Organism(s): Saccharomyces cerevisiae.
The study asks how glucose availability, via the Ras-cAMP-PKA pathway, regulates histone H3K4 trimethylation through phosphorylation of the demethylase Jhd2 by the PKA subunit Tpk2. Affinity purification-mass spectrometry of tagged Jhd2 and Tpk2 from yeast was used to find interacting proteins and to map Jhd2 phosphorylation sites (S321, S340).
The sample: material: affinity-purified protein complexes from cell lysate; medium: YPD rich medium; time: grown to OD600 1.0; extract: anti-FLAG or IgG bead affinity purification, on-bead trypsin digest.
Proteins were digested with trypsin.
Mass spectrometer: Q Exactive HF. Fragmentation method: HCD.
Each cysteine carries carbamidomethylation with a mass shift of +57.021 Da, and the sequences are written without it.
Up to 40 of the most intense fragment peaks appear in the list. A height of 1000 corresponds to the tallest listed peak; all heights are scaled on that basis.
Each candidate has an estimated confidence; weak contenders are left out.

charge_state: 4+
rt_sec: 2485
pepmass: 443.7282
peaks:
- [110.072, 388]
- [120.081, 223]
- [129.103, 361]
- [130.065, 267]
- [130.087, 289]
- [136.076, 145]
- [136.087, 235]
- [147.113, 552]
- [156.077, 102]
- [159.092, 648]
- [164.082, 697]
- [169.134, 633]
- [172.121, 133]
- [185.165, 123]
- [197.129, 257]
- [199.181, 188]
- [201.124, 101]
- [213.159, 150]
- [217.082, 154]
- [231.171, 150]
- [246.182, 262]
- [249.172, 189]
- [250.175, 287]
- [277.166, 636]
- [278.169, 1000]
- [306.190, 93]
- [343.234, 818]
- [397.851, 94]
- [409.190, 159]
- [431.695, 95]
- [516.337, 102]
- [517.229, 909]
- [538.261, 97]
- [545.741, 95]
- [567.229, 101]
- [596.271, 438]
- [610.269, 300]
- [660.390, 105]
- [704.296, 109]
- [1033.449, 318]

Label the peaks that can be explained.
mz,ion
147.113,y1
246.182,y2
343.234,y3
172.121,y3^2
217.082,b2
538.261,b5
1033.449,b9
517.229,b9^2
610.269,b10^2
129.103,y1-H2O
130.087,y1-NH3
169.134,int(PV-CO)
197.129,int(PV)
110.072,imm. H
159.092,imm. W

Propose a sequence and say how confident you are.
TDLHAWHGDWPLPVK
Certainty: 0.99

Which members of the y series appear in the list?
y1, y2 and y3.

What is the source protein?
Alcohol dehydrogenase 3, mitochondrial (ADH3, P07246), residues 73 to 87 (not unique: other genes encoding it, 1).